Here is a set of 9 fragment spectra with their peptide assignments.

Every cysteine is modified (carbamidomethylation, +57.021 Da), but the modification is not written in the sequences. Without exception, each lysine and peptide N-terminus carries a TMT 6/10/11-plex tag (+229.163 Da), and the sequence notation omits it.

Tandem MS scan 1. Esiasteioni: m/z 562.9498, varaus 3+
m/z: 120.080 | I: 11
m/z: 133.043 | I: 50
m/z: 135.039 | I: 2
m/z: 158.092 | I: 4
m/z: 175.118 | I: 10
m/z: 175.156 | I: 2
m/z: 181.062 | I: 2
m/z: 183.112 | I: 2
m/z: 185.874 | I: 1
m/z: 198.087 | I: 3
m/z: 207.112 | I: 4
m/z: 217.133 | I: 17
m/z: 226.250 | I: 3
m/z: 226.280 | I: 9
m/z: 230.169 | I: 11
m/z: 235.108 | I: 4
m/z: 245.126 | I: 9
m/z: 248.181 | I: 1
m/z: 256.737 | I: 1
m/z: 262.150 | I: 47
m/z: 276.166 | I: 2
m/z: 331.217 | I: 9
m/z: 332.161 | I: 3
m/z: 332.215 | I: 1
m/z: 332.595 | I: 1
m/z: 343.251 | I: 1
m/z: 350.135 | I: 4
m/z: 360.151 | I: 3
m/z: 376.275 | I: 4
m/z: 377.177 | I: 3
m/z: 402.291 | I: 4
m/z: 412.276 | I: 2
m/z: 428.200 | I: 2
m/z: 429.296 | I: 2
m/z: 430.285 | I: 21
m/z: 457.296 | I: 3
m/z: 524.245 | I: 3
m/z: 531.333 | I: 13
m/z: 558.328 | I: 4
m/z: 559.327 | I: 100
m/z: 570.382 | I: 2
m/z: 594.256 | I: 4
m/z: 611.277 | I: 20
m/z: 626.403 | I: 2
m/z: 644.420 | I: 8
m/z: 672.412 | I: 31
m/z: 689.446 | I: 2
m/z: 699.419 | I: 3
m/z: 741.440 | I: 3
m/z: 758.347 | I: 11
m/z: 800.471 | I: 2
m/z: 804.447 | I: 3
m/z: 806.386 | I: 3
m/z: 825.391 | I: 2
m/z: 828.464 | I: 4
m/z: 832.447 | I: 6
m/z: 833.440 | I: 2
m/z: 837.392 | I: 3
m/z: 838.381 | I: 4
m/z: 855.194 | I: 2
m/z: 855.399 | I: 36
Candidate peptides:
* TVEICPFSFDSR: 0.99
Precursor mass error: -0.6 ppm
Bonds covered: 11 of 11
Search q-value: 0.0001
Interpreted peaks: 559.327: b3; 133.043: Imm-C(cam); 262.150: y2; 855.399: y7; 672.412: b4; 430.285: b2; 611.277: y5; 531.333: a3; 120.080: Imm-F; 230.169: whole tag; 758.347: y6; 175.118: y1; 331.217: b1; 245.126: y2-NH3; 644.420: a4; 832.447: b5; 158.092: y1-NH3; 402.291: a2; 350.135: internal-SFD; 594.256: y5-NH3; 235.108: internal-FS; 207.112: internal-FS-CO; 332.161: internal-PFS; 804.447: a5; 837.392: y7-H2O; 524.245: y4; 360.151: y3-NH3; 377.177: y3; 428.200: y7++; 412.276: b2-H2O

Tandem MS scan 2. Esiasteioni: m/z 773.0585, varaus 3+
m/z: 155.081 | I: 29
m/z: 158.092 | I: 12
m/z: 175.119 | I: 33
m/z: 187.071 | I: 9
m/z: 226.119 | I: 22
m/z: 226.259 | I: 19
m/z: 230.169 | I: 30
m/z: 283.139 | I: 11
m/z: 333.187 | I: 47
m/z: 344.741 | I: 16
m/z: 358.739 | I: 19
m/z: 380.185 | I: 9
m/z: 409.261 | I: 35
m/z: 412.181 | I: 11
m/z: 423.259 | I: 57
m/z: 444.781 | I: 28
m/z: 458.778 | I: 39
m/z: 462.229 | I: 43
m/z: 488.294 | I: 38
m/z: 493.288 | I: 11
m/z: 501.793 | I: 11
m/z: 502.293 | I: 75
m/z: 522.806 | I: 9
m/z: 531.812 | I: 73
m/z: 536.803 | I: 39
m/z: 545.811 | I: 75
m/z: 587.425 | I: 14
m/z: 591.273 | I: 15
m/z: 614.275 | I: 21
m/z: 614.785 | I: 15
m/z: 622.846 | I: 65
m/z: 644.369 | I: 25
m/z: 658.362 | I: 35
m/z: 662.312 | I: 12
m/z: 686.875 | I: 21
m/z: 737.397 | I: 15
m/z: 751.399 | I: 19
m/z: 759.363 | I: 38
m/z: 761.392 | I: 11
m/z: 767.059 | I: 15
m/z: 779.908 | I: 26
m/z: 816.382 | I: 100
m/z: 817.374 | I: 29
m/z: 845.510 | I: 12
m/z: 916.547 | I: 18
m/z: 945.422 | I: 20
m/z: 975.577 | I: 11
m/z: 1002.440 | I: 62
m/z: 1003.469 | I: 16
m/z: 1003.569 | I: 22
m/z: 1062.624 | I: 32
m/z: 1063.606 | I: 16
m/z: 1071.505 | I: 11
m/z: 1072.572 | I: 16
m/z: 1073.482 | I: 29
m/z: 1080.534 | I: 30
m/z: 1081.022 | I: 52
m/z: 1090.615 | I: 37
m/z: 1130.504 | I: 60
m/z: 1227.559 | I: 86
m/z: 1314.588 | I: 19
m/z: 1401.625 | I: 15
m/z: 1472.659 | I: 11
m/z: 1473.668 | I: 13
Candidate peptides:
* KEEASSPGAGEGPAEEGTR: 0.99
Precursor mass error: -2.7 ppm
Bonds covered: 17 of 18
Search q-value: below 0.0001
Interpreted peaks: 816.382: y8; 1227.559: y13; 502.293: b5++; 545.811: b6++; 622.846: b8++; 1002.440: y10; 1130.504: y12; 423.259: b3++; 333.187: y3; 462.229: y4; 536.803: b6-H2O++; 458.778: b4++; 759.363: y7; 1090.615: b6; 658.362: b9++; 175.119: y1; 230.169: whole tag; 155.081: internal-PG; 1073.482: y11; 779.908: b12++; 226.119: internal-PGA; 1003.569: b5; 686.875: b10++; 614.275: y13++; 945.422: y9; 1314.588: y14; 358.739: b2++; 751.399: b11++; 916.547: b4; 591.273: y5; 767.059: p-H2O+++; 1401.625: y15; 587.425: b1; 1473.668: y16 iso1; 662.312: y6; 158.092: y1-NH3; 845.510: b3; 1472.659: y16; 493.288: b5-H2O++; 283.139: internal-PGAG; 412.181: internal-PGAGE; 187.071: internal-GE; 380.185: y7++

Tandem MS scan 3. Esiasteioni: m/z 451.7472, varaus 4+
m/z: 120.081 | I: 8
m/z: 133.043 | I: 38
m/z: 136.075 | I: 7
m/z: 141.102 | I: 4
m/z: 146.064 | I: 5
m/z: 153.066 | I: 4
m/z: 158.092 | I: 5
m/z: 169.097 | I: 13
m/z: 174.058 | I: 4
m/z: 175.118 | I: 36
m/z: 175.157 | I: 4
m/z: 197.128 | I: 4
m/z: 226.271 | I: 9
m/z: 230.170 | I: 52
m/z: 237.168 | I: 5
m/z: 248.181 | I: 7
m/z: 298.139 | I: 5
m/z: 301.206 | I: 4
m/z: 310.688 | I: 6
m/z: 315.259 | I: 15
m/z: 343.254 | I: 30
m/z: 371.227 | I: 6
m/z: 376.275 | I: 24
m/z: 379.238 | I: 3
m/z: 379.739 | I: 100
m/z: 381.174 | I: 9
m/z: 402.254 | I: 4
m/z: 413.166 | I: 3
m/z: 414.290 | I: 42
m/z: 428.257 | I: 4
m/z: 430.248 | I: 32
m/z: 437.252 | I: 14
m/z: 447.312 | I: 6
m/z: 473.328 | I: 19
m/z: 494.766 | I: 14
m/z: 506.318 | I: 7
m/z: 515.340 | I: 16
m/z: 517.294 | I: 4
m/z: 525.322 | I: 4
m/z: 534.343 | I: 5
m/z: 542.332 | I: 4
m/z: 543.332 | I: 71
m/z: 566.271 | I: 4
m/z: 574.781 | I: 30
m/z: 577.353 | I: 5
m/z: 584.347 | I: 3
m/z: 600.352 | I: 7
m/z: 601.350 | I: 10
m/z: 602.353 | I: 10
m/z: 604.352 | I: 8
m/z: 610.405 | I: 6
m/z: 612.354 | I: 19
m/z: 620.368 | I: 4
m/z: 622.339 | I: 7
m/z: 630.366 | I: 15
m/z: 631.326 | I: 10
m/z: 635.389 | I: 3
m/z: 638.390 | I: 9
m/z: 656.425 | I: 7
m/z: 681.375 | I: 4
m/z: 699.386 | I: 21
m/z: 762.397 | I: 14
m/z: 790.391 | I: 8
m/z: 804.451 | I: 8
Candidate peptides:
* IAELCDDPKER: 0.99
Precursor mass error: -0.3 ppm
Bonds covered: 8 of 10
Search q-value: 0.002
Interpreted peaks: 379.739: y4++; 543.332: b3; 230.170: whole tag; 414.290: b2; 133.043: Imm-C(cam); 175.118: y1; 574.781: y7++; 343.254: b1; 699.386: internal-DPKE; 515.340: a3; 315.259: a1; 437.252: y5++; 494.766: y6++; 631.326: y8++; 371.227: y4-NH3++; 158.092: y1-NH3; 525.322: b3-H2O; 566.271: y7-NH3++

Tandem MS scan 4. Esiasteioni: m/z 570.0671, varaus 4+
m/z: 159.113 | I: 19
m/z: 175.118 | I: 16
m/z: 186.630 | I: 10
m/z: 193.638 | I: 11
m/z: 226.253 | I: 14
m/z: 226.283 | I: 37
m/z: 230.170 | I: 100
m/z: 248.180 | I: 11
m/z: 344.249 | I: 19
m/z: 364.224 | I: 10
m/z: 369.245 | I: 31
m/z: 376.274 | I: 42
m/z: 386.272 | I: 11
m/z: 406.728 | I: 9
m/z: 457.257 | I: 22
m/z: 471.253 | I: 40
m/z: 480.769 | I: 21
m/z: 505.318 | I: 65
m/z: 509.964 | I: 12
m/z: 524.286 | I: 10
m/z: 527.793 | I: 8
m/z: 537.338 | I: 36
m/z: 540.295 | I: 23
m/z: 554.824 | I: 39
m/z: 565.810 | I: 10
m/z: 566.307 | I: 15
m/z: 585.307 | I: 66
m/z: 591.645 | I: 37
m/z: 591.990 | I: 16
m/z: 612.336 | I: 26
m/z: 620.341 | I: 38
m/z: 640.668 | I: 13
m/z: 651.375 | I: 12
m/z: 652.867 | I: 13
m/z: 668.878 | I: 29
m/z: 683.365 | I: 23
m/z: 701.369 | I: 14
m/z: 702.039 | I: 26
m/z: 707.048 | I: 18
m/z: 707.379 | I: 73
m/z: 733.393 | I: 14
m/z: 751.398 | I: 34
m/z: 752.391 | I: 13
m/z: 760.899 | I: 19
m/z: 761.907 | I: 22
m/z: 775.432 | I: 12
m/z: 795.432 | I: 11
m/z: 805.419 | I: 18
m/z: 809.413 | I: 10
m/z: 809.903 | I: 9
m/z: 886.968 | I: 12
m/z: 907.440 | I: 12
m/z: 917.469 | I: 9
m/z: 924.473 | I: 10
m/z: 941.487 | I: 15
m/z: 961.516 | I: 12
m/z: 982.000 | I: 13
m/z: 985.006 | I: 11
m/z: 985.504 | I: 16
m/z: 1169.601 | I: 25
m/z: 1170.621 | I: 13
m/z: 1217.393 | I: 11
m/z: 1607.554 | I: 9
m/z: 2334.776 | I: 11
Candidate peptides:
* RPANSGELDKMDEK: 0.99
Precursor mass error: -0.4 ppm
Bonds covered: 11 of 13
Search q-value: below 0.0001
Interpreted peaks: 230.170: whole tag; 585.307: b9++; 505.318: y2; 376.274: y1; 471.253: b7++; 554.824: y5++; 620.341: y3; 591.645: b12+++; 537.338: b3-NH3; 751.398: y4; 668.878: y7++; 612.336: y6++; 1169.601: b9; 761.907: y9++; 805.419: y10++; 941.487: b7; 733.393: y8++; 886.968: b12++; 651.375: b4-NH3; 193.638: b1++; 795.432: b6-NH3; 386.272: b1; 924.473: b7-NH3; 565.810: p-NH3++++; 406.728: b6++; 527.793: b8++

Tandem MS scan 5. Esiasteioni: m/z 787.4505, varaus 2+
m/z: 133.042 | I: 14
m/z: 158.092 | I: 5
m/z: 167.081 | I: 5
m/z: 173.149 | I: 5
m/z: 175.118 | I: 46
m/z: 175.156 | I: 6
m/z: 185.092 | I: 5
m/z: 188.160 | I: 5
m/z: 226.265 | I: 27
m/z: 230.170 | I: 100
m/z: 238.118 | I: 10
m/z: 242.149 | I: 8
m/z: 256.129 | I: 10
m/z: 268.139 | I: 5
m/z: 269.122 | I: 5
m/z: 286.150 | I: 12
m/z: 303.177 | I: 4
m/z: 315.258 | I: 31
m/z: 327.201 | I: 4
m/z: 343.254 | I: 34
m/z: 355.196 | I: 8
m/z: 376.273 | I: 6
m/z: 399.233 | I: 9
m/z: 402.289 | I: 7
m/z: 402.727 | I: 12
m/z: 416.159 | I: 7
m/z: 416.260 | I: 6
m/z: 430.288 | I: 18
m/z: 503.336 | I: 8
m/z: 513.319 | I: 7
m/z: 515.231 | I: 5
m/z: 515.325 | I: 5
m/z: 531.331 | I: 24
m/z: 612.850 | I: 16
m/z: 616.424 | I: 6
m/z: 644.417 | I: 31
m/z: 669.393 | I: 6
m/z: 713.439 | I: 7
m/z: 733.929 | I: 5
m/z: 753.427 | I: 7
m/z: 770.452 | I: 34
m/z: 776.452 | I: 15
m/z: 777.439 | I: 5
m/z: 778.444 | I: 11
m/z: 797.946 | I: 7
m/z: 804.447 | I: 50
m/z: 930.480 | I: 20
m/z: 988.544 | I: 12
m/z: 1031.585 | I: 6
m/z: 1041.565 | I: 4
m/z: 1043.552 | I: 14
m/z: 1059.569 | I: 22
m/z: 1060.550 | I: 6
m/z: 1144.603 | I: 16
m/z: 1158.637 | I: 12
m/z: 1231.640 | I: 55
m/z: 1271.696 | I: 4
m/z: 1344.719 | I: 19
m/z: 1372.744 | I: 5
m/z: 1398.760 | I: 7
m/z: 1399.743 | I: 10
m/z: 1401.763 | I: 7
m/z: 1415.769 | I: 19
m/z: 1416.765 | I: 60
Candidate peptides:
* LSTLCPSAVLQR: 0.99
Precursor mass error: +0.3 ppm
Bonds covered: 9 of 11
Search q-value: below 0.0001
Interpreted peaks: 230.170: whole tag; 1231.640: y11; 804.447: b5; 175.118: y1; 770.452: y7; 343.254: b1; 644.417: b4; 315.258: a1; 531.331: b3; 1059.569: b8; 930.480: y8; 430.288: b2; 1144.603: y10; 776.452: a5; 133.042: Imm-C(cam); 286.150: y2-NH3; 1158.637: b9; 778.444: p-H2O++; 238.118: internal-PSA-H2O; 256.129: internal-PSA; 399.233: y3-NH3; 242.149: internal-LQ; 503.336: a3; 355.196: internal-PSAV; 416.159: internal-CPSA; 753.427: y7-NH3; 513.319: b3-H2O; 402.289: a2; 416.260: y3; 616.424: a4; 158.092: y1-NH3; 185.092: internal-PS; 515.325: y4; 167.081: internal-PS-H2O; 1041.565: b8-H2O; 303.177: y2

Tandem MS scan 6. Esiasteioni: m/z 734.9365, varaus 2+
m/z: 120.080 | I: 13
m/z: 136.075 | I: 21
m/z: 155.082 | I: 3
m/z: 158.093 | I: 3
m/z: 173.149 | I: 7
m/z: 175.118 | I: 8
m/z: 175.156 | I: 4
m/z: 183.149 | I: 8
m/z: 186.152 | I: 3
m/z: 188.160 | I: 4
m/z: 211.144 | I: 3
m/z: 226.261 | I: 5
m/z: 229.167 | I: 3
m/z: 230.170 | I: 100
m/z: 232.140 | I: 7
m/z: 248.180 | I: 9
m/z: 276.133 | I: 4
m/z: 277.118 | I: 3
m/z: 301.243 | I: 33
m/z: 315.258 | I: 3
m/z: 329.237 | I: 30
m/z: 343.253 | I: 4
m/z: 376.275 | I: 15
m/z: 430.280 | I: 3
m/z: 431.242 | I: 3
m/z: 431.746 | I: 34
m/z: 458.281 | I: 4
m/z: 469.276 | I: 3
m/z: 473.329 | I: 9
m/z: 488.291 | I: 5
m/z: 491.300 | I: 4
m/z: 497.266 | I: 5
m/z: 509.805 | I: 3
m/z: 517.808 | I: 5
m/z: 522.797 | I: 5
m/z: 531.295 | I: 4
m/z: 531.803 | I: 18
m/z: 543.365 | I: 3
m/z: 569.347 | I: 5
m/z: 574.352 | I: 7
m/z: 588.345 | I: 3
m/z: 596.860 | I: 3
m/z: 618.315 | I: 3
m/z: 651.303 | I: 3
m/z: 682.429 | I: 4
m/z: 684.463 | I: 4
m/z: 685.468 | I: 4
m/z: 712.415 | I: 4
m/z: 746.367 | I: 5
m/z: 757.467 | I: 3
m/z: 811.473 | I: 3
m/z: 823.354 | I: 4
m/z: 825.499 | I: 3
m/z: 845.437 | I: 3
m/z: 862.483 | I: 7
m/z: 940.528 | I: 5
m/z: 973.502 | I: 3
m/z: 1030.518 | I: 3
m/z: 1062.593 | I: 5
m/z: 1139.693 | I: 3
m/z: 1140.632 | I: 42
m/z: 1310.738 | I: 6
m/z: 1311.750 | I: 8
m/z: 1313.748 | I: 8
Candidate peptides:
* VPATNLILGEGR: 0.99
Precursor mass error: -1.9 ppm
Bonds covered: 5 of 11
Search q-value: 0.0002
Interpreted peaks: 230.170: whole tag; 1140.632: y11; 301.243: a1; 329.237: b1; 175.118: y1; 232.140: y2; 497.266: internal-PATNL; 712.415: b5; 825.499: b6; 158.093: y1-NH3

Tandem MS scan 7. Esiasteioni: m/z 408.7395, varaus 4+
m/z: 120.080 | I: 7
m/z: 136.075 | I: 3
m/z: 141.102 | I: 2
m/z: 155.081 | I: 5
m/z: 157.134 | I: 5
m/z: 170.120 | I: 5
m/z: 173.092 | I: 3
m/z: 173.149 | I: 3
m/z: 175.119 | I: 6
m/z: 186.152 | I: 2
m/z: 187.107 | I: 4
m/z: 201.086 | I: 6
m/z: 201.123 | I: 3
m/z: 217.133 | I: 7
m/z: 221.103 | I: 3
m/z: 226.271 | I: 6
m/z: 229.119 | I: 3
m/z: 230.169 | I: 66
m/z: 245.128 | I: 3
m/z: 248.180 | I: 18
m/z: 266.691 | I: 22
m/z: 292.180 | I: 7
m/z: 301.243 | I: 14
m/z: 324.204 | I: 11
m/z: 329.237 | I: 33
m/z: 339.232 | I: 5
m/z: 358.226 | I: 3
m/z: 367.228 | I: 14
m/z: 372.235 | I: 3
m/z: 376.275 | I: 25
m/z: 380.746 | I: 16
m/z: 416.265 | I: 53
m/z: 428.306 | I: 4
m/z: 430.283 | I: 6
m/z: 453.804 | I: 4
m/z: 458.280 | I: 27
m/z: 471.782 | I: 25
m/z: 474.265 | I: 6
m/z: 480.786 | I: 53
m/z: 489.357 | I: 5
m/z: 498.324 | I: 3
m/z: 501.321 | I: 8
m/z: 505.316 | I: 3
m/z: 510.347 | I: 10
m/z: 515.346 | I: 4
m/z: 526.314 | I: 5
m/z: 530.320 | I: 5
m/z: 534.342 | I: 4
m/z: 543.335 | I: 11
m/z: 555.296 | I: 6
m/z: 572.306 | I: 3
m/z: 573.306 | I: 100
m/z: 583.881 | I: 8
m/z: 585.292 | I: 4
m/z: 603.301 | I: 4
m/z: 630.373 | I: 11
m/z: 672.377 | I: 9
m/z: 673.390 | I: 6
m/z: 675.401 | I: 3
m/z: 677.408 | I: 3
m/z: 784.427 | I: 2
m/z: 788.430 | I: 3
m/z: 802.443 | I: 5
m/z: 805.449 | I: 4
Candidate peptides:
* VEDVEALDRK: 0.99
Precursor mass error: -0.4 ppm
Bonds covered: 9 of 9
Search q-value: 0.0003
Interpreted peaks: 573.306: b3; 230.169: whole tag; 480.786: y6++; 416.265: y5++; 329.237: b1; 458.280: b2; 376.275: y1; 471.782: y6-H2O++; 266.691: y2++; 380.746: y4++; 301.243: a1; 630.373: y3-NH3; 324.204: y3++; 672.377: b4; 555.296: b3-H2O; 430.283: a2; 201.086: internal-EA; 530.320: y7++; 515.346: y2-NH3; 173.092: internal-EA-CO; 201.123: internal-VE-CO; 372.235: y4-NH3++; 229.119: internal-VE

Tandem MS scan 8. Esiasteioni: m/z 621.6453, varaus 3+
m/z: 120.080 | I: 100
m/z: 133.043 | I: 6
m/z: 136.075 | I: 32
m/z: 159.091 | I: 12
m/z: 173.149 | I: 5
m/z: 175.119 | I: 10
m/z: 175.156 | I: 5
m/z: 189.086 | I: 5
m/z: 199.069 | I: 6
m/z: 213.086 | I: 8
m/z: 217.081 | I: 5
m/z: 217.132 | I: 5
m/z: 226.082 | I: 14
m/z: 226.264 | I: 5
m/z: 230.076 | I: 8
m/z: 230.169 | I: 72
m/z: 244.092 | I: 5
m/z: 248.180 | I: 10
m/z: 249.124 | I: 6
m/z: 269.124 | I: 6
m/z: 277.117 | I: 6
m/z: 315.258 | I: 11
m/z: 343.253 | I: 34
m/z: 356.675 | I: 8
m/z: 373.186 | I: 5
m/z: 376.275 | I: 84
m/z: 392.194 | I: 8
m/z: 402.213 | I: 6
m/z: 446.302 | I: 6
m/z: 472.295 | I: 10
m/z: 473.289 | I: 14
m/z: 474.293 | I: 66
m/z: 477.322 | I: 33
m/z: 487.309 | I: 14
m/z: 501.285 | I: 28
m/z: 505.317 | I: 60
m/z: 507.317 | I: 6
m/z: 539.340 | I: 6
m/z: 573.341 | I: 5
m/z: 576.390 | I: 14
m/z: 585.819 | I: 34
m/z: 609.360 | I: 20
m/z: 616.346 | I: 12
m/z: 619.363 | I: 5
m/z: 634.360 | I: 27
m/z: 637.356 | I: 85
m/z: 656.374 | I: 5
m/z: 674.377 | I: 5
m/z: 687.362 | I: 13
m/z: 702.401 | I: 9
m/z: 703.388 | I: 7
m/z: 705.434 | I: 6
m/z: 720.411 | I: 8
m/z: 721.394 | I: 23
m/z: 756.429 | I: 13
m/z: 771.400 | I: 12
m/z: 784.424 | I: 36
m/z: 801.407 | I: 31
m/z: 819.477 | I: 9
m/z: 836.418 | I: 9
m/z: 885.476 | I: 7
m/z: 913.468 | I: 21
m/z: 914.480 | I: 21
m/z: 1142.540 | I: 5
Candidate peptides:
* LMYFENDSEEK: 0.99
Precursor mass error: -1.8 ppm
Bonds covered: 10 of 10
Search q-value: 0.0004
Interpreted peaks: 120.080: Imm-F; 637.356: b3; 376.275: y1; 230.169: whole tag; 474.293: b2; 505.317: y2; 784.424: b4; 343.253: b1; 136.075: Imm-Y; 634.360: y3; 721.394: y4; 913.468: b5; 609.360: a3; 226.082: internal-EN-H2O; 487.309: y2-H2O; 756.429: a4; 616.346: y3-H2O; 315.258: a1; 836.418: y5; 230.076: internal-ND; 885.476: a5; 446.302: a2; 249.124: internal-FE-CO; 199.069: internal-SE-H2O; 277.117: internal-FE; 217.081: internal-SE; 189.086: internal-SE-CO; 244.092: internal-EN; 1142.540: b7

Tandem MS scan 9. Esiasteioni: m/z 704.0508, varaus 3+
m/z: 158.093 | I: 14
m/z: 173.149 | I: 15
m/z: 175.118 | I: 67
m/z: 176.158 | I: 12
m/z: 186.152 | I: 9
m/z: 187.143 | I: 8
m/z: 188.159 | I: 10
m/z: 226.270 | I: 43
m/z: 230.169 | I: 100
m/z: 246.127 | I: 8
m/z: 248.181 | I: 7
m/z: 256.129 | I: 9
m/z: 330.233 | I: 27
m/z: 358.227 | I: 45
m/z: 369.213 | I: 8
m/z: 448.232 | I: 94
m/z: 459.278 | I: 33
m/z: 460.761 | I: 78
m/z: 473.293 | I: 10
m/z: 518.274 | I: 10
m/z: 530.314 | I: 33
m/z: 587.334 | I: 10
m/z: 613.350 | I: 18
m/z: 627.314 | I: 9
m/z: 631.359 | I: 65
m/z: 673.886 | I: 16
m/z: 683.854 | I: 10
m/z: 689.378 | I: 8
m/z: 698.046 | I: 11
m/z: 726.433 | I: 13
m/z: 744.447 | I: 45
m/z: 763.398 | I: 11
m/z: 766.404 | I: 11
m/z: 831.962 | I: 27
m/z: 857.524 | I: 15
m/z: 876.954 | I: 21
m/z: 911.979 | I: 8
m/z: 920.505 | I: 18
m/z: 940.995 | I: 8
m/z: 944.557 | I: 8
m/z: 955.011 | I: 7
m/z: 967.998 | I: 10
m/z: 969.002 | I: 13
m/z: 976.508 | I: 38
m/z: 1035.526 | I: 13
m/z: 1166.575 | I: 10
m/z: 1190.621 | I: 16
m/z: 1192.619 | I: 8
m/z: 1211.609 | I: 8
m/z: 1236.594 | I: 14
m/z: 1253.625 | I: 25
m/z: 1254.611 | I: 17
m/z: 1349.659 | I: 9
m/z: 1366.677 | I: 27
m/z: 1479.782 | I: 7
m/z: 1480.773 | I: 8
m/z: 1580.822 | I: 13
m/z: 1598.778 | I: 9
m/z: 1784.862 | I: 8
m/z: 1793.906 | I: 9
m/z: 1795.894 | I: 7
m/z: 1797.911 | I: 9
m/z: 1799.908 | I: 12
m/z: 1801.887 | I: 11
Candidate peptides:
* QTATILSMDKDCLR: 0.99
Precursor mass error: -1.1 ppm
Bonds covered: 12 of 13
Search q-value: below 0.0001
Interpreted peaks: 230.169: whole tag; 448.232: y3; 460.761: y5++; 175.118: y1; 631.359: b4; 358.227: b1; 744.447: b5; 530.314: b3; 459.278: b2; 831.962: b11++; 1366.677: y9; 330.233: a1; 1253.625: y8; 876.954: y13++; 920.505: y5; 613.350: b4-H2O; 1190.621: b9; 857.524: b6; 158.093: y1-NH3; 1236.594: y8-NH3; 726.433: b5-H2O; 1580.822: y11; 1035.526: y6; 698.046: p-H2O+++; 473.293: internal-DK; 1166.575: y7; 518.274: y6++; 683.854: y9++; 1349.659: y9-NH3; 627.314: y8++; 944.557: b7; 1480.773: y10 iso1; 911.979: b12++; 1479.782: y10

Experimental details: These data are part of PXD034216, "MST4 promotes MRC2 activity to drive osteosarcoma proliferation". organism=Homo sapiens. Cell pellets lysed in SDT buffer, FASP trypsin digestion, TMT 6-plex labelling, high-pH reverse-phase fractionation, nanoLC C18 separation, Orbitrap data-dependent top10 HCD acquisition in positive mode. Experimental condition: strain: SaOS-2; material: osteosarcoma cells; tmt mix: MST4 overexpression and empty vector control, three replicates each. The peptides result from digestion with trypsin. Acquired on Orbitrap Fusion with HCD.